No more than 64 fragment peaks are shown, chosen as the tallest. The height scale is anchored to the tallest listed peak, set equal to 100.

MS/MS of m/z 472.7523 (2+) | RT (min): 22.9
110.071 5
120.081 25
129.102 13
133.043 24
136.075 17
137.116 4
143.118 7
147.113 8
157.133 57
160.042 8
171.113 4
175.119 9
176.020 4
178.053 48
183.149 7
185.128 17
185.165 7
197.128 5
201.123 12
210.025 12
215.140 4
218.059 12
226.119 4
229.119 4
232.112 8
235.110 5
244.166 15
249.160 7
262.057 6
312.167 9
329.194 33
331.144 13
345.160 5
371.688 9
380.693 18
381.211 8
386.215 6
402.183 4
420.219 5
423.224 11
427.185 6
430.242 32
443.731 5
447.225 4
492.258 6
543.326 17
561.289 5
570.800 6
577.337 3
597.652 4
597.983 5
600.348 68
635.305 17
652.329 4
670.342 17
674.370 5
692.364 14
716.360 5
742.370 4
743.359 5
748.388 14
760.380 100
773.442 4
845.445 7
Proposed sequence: AIC[+57.0215]GLTPGR
Estimated probability: 99%
PTMs: carbamidomethylation on C3
Chemical formula: C39H69N13O12S
Intensity explained: 55%
Precursor neutral mass: 943.490 Da
Assigned peaks:
760.380 y7
600.348 y6
157.133 a2
329.194 y3
430.242 y4
133.043 immonium C(cam)
380.693 y7 2+
543.326 y5
185.128 b2
331.144 int. IC[+57.0215]G
218.059 int. C[+57.0215]G
175.119 y1
371.688 y7-H2O 2+
312.167 y3-NH3
143.118 int. GL-CO
345.160 b3
197.128 int. LT-H2O
743.359 y7-NH3
742.370 y7-H2O
402.183 b4
171.113 int. GL
215.140 int. LT

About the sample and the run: The sample analysed here came from Homo sapiens. Sample conditions: strain: PC-3; material: cells; extract: streptavidin pull-down of APEX-biotinylated proteins; silac mix: light empty-vector APEX control and heavy APEX-G3BP1. Protease: trypsin. Spectra were recorded on Orbitrap Fusion Lumos using HCD fragmentation.